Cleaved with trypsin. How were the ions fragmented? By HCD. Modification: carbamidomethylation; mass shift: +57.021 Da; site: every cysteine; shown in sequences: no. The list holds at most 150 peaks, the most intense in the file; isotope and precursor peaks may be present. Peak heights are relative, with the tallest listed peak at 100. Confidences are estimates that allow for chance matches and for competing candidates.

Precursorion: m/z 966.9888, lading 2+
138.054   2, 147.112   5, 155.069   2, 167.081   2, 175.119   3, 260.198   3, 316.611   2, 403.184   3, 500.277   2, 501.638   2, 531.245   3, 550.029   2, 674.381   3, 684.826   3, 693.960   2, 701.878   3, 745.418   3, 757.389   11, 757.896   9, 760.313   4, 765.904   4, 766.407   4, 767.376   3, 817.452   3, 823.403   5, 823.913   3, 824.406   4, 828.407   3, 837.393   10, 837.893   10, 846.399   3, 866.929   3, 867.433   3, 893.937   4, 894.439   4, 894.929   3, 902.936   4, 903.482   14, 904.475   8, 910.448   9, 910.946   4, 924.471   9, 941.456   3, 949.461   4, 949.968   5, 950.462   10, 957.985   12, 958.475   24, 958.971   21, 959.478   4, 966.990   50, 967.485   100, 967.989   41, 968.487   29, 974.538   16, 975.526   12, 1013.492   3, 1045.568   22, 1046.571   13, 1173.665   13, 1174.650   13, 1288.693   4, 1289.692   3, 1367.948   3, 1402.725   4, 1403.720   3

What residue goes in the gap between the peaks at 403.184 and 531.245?
A gap of 128.061 fits glutamine (Q), residue mass 128.059.

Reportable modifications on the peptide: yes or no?
No, none to report.

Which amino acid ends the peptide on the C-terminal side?
Lysine, symbol K.

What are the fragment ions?
p++ M+1 (967.485), p++ (966.990), p++ M+2 (967.989), p++ M+3 (968.487), p-NH3++ (958.475), y(10)+ (1045.568), p-NH3++ M+1 (958.971), y(9)+ (974.538), y(8)+ (903.482), y(11)+ (1173.665), y(10)+ M+1 (1046.571), p-H2O++ (957.985), y(14)-NH3++ (757.389), b(16)++ (837.393), b(16)++ M+1 (837.893), y(14)-NH3++ M+1 (757.896), y(17)++ (910.448), y(1)+ (147.112), y(15)++ (823.403), b(17)++ (893.937), y(17)++ M+1 (910.946), y(12)+ (1288.693), y(14)++ (765.904), b(17)++ M+1 (894.439), y(13)+ (1402.725), y(14)++ M+1 (766.407), p-NH3++ M+2 (959.478), b(7)+ (760.313), y(16)++ (866.929), y(2)+ (260.198), y(12)+ M+1 (1289.692), y(13)++ (701.878), b(4)+ (403.184), y(16)++ M+1 (867.433), y(6)+ (745.418), y(13)+ M+1 (1403.720), b(5)+ (531.245), y(5)+ (674.381), y(4)-H2O+ (500.277)

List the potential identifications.
  LSSDQNDKAASAAREELK [near certain]